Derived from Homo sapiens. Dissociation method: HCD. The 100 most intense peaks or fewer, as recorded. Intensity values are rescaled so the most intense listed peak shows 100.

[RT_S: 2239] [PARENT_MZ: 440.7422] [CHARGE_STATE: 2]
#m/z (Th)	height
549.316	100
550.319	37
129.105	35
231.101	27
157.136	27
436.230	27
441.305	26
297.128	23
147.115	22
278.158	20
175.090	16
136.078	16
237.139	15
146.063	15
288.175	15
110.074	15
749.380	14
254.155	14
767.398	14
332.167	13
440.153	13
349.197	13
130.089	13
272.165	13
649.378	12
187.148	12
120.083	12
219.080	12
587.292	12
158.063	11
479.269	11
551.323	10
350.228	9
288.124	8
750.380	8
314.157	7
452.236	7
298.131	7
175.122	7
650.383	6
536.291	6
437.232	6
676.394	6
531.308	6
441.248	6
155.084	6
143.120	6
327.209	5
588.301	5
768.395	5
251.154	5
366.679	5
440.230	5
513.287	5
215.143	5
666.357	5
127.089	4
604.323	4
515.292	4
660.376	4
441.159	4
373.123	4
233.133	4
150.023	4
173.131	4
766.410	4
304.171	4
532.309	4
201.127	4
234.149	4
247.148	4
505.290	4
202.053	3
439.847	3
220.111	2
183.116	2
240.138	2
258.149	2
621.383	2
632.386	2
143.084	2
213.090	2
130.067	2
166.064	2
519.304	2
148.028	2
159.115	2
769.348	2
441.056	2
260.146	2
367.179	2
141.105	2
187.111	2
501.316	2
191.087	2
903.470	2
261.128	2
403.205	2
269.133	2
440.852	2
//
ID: IFALSN[Deamidated]SK [low, 50%] / LTDFGLSK [very low, 10%]
What each peak is, assuming the first:
imm(F)	120.083
y1-NH3	130.089
y1	147.115
y2	234.149
y7-H2O	749.380
y7-H2O isotope	750.380
y7	767.398
y7 isotope	768.395